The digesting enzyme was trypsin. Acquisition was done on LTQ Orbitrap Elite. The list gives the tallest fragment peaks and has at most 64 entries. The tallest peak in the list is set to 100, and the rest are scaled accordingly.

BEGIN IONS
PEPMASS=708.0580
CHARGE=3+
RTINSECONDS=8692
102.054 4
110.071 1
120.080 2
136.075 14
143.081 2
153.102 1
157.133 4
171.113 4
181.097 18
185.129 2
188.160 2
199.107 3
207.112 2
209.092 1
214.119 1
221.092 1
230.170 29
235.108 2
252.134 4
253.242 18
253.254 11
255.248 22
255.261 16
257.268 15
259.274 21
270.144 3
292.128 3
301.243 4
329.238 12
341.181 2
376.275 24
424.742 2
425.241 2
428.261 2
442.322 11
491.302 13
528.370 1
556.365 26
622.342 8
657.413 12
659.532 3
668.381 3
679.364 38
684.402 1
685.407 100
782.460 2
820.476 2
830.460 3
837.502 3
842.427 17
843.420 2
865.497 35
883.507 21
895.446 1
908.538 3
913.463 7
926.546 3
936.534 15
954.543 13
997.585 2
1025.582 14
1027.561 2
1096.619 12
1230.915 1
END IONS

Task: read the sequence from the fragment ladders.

For precursor m/z 708.0580 and charge 3+: neutral mass 2121.152 Da.

y series, read from the C-terminus, beginning at water plus a proton (19.018):
y1 376.275: +357.257 = K(+229.16)
y2 491.302: +115.027 = D
y3 622.342: +131.040 = M
y4 679.364: +57.022 = G
y5 842.427: +163.063 = Y
y6 913.463: +71.036 = A
Whole peptide (MH+) minus the last y ion: 1208.70 = a stretch that the mass alone does not identify

Series: b; read from: N-terminus; start: a proton (1.007):
b1 329.238: +328.231 = V with the terminal +229.16
b2 442.322: +113.084 = L/I
b3 556.365: +114.043 = N
b4 685.407: +129.042 = E
b5 782.460: +97.053 = P
b6 883.507: +101.047 = T
b7 954.543: +71.036 = A
b8 1025.582: +71.039 = A
b9 1096.619: +71.037 = A

b 1096.619 plus y 913.463 differs from the neutral mass plus two protons by 113.08 = L/I

The matching sequence is (+229.16)-VINEPTAAALAYGMDK(+229.16), which has a calculated mass of 2121.155 Da. Caveat: nothing in these steps tells L from I.

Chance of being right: 99%
Matched peaks: 102.054 is immonium E, 136.075 is immonium Y, 143.081 is int AA, 157.133 is int AL-CO, 171.113 is int PT-CO, 181.097 is int PT-H2O, 185.129 is int AL, 199.107 is int PT, 207.112 is int AY-CO, 214.119 is int AAA, 221.092 is int YG, 230.170 is whole tag, 235.108 is int AY, 252.134 is int PTA-H2O, 270.144 is int PTA, 292.128 is int AYG, 301.243 is a1, 329.238 is b1, 341.181 is int PTAA, 376.275 is y1, 442.322 is b2, 491.302 is y2, 528.370 is a3, 556.365 is b3, 622.342 is y3, 657.413 is a4, 668.381 is b4-NH3, 679.364 is y4, 685.407 is b4, 782.460 is b5, 842.427 is y5, 865.497 is b6-H2O, 883.507 is b6, 895.446 is y6-H2O, 913.463 is y6, 926.546 is a7, 936.534 is b7-H2O, 954.543 is b7, 997.585 is a8, 1025.582 is b8, 1096.619 is b9